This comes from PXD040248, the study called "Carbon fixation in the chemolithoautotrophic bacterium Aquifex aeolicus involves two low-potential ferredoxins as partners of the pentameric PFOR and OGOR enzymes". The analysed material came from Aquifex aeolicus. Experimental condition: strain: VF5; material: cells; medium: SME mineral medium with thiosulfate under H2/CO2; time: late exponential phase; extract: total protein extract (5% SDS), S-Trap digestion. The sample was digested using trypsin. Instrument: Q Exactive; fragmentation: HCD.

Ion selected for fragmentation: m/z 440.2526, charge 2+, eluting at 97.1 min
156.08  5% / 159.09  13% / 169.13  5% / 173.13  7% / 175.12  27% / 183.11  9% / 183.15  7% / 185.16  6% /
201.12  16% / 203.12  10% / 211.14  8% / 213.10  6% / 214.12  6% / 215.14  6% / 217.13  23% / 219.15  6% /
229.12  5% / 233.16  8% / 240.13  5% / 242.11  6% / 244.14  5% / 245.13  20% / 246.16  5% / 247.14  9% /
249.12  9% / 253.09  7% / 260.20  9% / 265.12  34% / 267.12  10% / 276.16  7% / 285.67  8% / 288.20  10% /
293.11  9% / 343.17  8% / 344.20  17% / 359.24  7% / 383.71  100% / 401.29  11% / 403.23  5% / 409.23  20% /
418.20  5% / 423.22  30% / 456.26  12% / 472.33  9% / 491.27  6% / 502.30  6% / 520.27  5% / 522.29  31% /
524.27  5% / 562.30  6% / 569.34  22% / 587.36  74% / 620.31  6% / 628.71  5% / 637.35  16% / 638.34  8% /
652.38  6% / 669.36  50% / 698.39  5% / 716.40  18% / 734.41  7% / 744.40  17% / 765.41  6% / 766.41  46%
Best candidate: IPFVFEK
How sure: 99%
Mods: none
Theoretical neutral mass: 878.4902 Da
Matched intensity: 34%
Cleavages seen: 5 of 6
Protein: Uncharacterized protein aq_780 (aq_780, O66975)
Location: 51-57
Neutral mass: 878.491 Da
Order not shown by the fragments: E6-K7
Peak identities: 276.16 [y2] | 423.22 [y3] | 522.29 [y4] | 669.36 [y5] | 766.41 [y6] | 383.71 [y6^2+] | 211.14 [b2] | 183.15 [a2] | 344.20 [int PFV] | 491.27 [int PFVF] | 620.31 [int PFVFE]